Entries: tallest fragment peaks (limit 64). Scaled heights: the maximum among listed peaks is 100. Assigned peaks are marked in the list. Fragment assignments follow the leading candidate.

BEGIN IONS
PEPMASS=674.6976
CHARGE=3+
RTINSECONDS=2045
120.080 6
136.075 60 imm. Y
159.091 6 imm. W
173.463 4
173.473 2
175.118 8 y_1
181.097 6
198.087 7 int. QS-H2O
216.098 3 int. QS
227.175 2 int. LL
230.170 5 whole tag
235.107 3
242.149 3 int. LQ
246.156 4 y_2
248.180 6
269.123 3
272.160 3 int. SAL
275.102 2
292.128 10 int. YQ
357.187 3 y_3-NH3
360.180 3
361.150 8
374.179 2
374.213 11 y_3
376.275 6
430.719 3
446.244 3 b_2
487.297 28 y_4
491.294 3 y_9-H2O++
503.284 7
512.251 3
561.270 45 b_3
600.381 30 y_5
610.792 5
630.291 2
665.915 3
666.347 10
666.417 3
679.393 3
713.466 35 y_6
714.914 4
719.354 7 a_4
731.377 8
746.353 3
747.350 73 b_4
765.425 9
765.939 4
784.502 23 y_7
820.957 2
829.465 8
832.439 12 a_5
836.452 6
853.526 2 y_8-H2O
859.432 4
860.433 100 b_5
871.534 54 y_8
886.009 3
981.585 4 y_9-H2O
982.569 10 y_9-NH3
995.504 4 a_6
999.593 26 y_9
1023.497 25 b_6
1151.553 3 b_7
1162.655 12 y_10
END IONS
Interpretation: [TMT6plex]-SEDWLYQSALLLQAR
ID confidence: 0.99
Close rivals: n/a
Elemental formula: C89[13C]4H145N22[15N]O27; Precursor mass error: -3.7 ppm; Share of listed intensity explained: 82%; Cleavages seen: 13 of 14; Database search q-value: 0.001; Source protein: SRP9 domain-containing protein (CTHT_0071070, G0SFJ6); Protein positions: 7-21; Protein's organism: Chaetomium thermophilum; Measured neutral mass: 2021.071 Da; Stretches of unproven order: S1-E2

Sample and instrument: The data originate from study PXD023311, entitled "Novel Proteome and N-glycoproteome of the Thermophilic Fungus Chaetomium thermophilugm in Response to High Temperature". The sample was prepared from Thermochaetoides thermophila. Conditions of this sample: strain: CGMCC 3.17990; material: mycelium; medium: CCM medium; time: 3 days growth; temperature: 30, 50 and 55 °C mixed in one TMT set; fraction: 14. The proteins had been digested by trypsin. Peptides were fragmented with HCD and the spectra were recorded on Q Exactive Plus.